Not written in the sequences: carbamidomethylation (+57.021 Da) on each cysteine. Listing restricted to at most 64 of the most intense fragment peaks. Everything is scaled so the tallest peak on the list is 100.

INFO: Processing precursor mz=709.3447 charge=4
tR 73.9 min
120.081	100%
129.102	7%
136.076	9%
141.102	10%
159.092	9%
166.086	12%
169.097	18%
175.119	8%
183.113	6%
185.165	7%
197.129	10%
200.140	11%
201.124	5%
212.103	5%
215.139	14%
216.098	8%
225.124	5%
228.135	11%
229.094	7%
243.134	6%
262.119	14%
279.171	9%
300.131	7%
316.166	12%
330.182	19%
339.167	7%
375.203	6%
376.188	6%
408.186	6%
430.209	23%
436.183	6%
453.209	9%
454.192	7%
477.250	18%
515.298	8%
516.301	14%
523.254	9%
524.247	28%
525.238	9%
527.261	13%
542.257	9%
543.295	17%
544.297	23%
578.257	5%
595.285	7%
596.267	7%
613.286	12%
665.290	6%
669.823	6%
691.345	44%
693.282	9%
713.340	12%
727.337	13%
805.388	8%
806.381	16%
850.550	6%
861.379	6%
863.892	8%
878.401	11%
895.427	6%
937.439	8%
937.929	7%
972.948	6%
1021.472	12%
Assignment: NTGLLFFPAFDWSLGDTHPEREER - 90%
Modifications: none; Calculated mass: 2833.3460 Da; Bonds covered: 11 of 23; Stretches of unproven order: N1-T2, G3-F7, G15-D16, T17-E23
Peak labels:
- 120.08: immonium F
- 159.09: immonium W
- 175.12: y1
- 216.10: b2
- 316.17: FPA internal
- 527.26: y8++
- 613.29: y10++
- 669.82: y11++
- 713.34: y12++
- 806.38: y13++
- 863.89: y14++
- 937.44: y15++
- 972.95: y16++
- 1021.47: y17++

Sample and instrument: Protease: trypsin. The measurements used Orbitrap Exploris 480 as the mass spectrometer and HCD for fragmentation.